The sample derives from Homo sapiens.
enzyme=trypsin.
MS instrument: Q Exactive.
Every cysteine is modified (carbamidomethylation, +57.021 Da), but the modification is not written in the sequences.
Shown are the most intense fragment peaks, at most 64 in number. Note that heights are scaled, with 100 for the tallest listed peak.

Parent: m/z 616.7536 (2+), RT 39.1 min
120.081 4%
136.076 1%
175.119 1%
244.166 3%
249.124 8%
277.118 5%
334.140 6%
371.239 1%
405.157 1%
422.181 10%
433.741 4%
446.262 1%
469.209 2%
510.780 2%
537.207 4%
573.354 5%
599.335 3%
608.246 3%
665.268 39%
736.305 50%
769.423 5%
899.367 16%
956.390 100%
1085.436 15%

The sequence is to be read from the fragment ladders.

The precursor's neutral mass is 1231.493 Da, given m/z 616.7536 and charge 2+.

y ions, from the C-terminus, starting at water plus a proton (19.018):
y1 175.119: +156.101 = R
y3 422.181: +247.062 = possibly C(+57.02) + S
y4 537.207: +115.026 = D
y5 608.246: +71.039 = A
y6 665.268: +57.022 = G
y7 736.305: +71.037 = A
y8 899.367: +163.062 = Y
y9 956.390: +57.023 = G
y10 1085.436: +129.046 = E
From the last y ion to the intact peptide (MH+): 147.06 = F

Take a proton (1.007) as the start and read the b series from the N-terminus:
b2 277.118: +276.111 = possibly E + F
b3 334.140: +57.022 = G

Putting the steps together: FEGYAGAD[247.062]R. This is not a full sequence.

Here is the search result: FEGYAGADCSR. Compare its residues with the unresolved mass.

- C(cam)S: calculated 247.063, observed 247.062
Whole peptide: calculated 1231.493 Da, measured 1231.493.

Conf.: 99%
Assignments: {"120.081": "immonium F", "136.076": "immonium Y", "175.119": "y1+", "249.124": "a2+", "277.118": "b2+", "334.140": "b3+", "405.157": "y3-NH3+", "422.181": "y3+", "537.207": "y4+", "608.246": "y5+", "665.268": "y6+", "736.305": "y7+", "899.367": "y8+", "956.390": "y9+", "1085.436": "y10+"}